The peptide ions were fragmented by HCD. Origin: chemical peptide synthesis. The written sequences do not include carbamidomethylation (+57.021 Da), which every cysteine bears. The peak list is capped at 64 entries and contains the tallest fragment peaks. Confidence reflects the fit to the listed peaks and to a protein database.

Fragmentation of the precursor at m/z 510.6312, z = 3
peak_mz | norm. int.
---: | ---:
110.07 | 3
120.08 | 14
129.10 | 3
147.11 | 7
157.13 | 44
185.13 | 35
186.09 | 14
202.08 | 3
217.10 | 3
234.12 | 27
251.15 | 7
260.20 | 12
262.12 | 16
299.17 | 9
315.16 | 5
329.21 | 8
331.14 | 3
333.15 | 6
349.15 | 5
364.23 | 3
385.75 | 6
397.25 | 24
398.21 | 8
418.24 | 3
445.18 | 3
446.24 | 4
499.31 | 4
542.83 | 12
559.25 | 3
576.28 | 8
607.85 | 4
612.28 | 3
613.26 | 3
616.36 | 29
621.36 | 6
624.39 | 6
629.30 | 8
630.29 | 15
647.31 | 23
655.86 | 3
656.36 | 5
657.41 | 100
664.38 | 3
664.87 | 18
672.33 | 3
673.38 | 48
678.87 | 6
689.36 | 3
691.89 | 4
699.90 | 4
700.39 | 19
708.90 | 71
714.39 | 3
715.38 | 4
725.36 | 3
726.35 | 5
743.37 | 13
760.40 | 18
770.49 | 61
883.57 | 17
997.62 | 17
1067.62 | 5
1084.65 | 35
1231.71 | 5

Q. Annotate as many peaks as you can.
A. 657.41 y5, 708.90 y12++, 770.49 y6, 673.38 y11++, 157.13 a2, 185.13 b2, 1084.65 y9, 616.36 y10++, 234.12 internal NF-CO, 397.25 y3, 647.31 b6, 700.39 y12-NH3++, 760.40 b7, 664.87 y11-NH3++, 883.57 y7, 997.62 y8, 262.12 internal NF, 630.29 b6-NH3, 186.09 internal AN, 120.08 imm(F), 743.37 b7-NH3, 542.83 y9++, 260.20 y2, 299.17 b3, 629.30 b6-H2O, 329.21 y5++, 251.15 internal LH, 147.11 y1, 333.15 internal ANF, 385.75 y6++, 349.15 internal NFS, 1231.71 y10, 315.16 internal SNL, 1067.62 y9-NH3, 607.85 y10-NH3++, 499.31 y8++, 699.90 y12-H2O++, 446.24 b4, 110.07 imm(H), 664.38 y11-H2O++, 331.14 internal NFS-H2O, 129.10 y1-H2O, 364.23 internal LHL, 202.08 internal SN, 418.24 a4

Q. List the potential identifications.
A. IANFSNLLFLHLK (prob. 99%)

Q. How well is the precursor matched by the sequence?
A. Theory gives m/z 510.6328; the error is then -3.1 ppm.

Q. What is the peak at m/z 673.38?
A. The signal at m/z 673.38 corresponds to y11++, namely the last 11 residues (NFSNLLFLHLK), charge 2+.

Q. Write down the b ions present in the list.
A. b2, b3, b4, b6 and b7.